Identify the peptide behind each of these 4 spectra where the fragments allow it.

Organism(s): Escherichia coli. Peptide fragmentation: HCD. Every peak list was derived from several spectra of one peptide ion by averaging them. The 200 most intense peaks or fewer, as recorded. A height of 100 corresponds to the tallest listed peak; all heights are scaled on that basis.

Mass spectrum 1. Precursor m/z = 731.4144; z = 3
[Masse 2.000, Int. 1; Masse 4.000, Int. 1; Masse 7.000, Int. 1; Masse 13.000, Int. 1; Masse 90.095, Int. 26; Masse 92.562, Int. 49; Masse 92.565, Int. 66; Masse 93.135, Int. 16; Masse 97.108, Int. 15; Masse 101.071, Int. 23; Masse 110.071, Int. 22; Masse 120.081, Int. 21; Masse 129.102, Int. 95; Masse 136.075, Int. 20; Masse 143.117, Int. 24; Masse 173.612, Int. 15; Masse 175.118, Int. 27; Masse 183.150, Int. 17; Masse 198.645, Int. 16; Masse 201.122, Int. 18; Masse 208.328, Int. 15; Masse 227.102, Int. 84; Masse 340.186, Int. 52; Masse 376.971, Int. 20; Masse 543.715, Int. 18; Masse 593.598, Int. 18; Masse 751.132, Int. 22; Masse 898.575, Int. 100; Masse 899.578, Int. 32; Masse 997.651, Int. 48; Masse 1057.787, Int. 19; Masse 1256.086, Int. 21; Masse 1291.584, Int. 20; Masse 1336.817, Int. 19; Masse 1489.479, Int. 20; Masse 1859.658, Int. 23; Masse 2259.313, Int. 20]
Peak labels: y1 175.118 | y8 898.575 | y9 997.651 | y12 1336.817 | immonium Q 101.071 | y8 13C 899.578
Call: GDLGVEIGDPELVGIQKALIR
Reliability: uncertain, 60%

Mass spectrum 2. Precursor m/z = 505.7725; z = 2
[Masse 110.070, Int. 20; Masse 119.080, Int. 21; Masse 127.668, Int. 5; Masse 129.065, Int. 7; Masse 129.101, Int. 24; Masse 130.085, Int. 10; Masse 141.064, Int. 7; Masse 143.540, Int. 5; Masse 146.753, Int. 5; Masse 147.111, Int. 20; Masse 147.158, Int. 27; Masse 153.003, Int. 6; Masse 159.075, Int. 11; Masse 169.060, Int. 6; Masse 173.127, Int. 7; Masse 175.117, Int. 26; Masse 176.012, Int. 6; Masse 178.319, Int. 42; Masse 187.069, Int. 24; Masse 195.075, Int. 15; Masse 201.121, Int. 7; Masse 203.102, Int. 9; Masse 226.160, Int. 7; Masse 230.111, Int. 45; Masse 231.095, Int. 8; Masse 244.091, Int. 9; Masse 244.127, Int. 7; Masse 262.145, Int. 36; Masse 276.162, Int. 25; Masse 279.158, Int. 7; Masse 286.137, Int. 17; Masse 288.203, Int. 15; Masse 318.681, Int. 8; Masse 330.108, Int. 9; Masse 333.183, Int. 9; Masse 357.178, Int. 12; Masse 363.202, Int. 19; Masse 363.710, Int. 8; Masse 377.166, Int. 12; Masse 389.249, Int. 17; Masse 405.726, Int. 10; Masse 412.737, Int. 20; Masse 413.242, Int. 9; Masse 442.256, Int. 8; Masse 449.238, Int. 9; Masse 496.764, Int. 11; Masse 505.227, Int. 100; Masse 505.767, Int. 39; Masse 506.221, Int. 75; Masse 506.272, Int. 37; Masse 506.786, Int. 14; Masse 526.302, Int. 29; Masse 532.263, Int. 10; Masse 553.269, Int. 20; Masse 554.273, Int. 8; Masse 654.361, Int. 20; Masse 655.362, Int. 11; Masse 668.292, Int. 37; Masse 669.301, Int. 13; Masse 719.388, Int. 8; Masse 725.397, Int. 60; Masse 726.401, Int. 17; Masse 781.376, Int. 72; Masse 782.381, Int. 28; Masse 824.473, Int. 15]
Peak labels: y1 175.117 | y2 288.203 | y3 389.249 | y4 526.302 | y5 654.361 | y6 725.397 | y6 2+ 363.202 | y7 824.473 | y7 2+ 412.737 | b2 187.069 | b3 286.137 | b4 357.178 | y5-H2O 2+ 318.681 | b2-H2O 169.060 | a2 159.075 | p-H2O 2+ 496.764 | p 2+ 505.767 | immonium H 110.070 | y6 2+ 13C 363.710 | y7 2+ 13C 413.242 | p 2+ 13C 506.272 | y5 13C 655.362 | y6 13C 726.401
Call: GEVAQHTLR
Reliability: secure, 99%
Mods: none; Explained intensity: 36%; From protein: GTPase HflX (hflX, P25519); Order not fixed by the main ion series: G1-E2

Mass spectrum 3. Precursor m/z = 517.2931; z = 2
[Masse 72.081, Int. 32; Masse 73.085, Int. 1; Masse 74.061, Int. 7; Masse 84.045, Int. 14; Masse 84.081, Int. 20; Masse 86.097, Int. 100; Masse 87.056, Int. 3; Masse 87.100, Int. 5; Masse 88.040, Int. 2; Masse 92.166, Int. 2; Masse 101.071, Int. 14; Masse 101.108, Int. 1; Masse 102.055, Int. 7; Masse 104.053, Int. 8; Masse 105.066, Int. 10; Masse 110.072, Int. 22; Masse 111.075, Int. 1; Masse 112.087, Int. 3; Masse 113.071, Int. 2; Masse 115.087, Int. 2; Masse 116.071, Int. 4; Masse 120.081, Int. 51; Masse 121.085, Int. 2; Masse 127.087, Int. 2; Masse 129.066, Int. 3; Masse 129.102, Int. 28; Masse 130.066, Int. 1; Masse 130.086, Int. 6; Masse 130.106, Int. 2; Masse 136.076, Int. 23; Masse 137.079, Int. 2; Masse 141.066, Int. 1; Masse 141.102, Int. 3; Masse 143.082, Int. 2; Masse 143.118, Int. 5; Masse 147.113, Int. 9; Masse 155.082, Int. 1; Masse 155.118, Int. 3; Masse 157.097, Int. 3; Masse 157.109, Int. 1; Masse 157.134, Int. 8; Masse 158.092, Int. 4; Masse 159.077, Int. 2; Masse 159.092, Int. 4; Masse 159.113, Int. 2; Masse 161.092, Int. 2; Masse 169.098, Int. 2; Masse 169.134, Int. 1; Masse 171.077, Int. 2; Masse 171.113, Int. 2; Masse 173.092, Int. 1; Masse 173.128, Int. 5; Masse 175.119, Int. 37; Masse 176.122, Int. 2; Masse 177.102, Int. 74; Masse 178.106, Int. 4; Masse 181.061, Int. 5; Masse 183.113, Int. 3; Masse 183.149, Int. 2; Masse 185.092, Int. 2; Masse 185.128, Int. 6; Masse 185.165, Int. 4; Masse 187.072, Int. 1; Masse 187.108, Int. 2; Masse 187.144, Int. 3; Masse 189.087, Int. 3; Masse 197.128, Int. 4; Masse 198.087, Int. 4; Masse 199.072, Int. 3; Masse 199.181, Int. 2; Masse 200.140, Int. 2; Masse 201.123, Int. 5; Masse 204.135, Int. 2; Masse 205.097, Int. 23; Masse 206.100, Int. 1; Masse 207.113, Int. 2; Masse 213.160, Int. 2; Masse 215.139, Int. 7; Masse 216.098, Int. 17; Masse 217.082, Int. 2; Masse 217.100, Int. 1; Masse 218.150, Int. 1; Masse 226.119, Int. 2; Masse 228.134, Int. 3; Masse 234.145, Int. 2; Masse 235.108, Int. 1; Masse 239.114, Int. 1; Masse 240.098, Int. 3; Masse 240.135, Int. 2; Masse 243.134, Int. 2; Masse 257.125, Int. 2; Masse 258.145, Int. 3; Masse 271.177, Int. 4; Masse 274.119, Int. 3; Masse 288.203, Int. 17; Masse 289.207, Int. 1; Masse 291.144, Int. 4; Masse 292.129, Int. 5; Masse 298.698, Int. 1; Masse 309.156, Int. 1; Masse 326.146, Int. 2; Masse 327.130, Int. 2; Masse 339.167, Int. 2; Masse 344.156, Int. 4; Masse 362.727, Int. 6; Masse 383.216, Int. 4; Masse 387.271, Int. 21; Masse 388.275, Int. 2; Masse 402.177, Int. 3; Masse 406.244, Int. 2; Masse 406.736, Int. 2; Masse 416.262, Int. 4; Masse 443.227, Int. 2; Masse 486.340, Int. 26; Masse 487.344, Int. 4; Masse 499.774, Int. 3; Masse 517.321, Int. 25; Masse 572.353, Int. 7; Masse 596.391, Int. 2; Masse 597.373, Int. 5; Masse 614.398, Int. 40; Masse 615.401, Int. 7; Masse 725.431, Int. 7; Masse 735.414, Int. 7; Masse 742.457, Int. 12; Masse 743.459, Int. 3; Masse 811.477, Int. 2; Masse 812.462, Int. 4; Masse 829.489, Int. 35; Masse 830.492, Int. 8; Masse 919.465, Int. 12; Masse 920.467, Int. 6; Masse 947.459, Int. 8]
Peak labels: y1 175.119 | y2 288.203 | y3 387.271 | y4 486.340 | y5 614.398 | y6 742.457 | y7 829.489 | b2 205.097 | b3 292.129 | y1-H2O 157.109 | y1-NH3 158.092 | y2-NH3 271.177 | y5-NH3 597.373 | y6-NH3 725.431 | y7-H2O 811.477 | y7-NH3 812.462 | y7-H2O 2+ 406.244 | y7-NH3 2+ 406.736 | b3-H2O 274.119 | b4-H2O 402.177 | a2 177.102 | internal VL-CO 185.165 | internal SQ-H2O 198.087 | internal QV-CO 200.140 | internal FS-CO 207.113 | internal VL 213.160 | internal SQ 216.098 | internal FS-H2O 217.100 | internal QV 228.134 | internal FS 235.108 | internal QQ 257.125 | internal SQQ-H2O 326.146 | internal SQQ 344.156 | internal SQQV 443.227 | immonium V 72.081 | immonium Q-NH3 84.045 | immonium L/I 86.097 | immonium Q 101.071 | immonium R-NH3 112.087 | immonium F 120.081 | immonium V 13C 73.085 | immonium L/I 13C 87.100 | immonium F 13C 121.085 | y1 13C 176.122 | a2 13C 178.106 | b2 13C 206.100 | y2 13C 289.207 | y3 13C 388.275 | y4 13C 487.344 | y5 13C 615.401 | y6 13C 743.459 | y7 13C 830.492
Call: GFSQQVVLR
Reliability: secure, 99%
Mods: none; Explained intensity: 62%; From protein: HTH-type transcriptional regulator GgaR (ggaR, P0ACM5); Order not fixed by the main ion series: G1-F2

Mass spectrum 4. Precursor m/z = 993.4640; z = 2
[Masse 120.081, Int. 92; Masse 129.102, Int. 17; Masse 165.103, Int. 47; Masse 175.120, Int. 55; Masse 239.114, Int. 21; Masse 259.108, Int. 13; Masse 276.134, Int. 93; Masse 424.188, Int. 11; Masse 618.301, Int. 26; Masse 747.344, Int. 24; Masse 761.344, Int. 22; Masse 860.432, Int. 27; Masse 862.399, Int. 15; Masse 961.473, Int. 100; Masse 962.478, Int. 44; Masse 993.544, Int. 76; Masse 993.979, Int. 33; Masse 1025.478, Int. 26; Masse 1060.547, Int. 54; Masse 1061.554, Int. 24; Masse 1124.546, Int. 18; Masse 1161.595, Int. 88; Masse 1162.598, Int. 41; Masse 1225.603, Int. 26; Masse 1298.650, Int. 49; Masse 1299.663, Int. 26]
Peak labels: y1 175.120 | y9 1025.478 | y10 1124.546 | y11 1225.603 | b2 276.134 | b6 761.344 | b7 862.399 | b8 961.473 | y6-CH4SO 618.301 | y7-CH4SO 747.344 | y8-CH4SO 860.432 | y10-CH4SO 1060.547 | y11-CH4SO 1161.595 | y12-CH4SO 1298.650 | b2-NH3 259.108 | internal HT 239.114 | immonium F 120.081 | b8 13C 962.478 | y10-CH4SO 13C 1061.554 | y11-CH4SO 13C 1162.598 | y12-CH4SO 13C 1299.663
Call: FQYGQHTVTLETGM(+15.99)MAR
Reliability: favoured, 65%
Other contenders: FQYGQHTVTLETGMM(+15.99)AR (outside chance, 25%)
These differ only in where the modification sits.
From protein: Polyribonucleotide nucleotidyltransferase (pnp, P05055)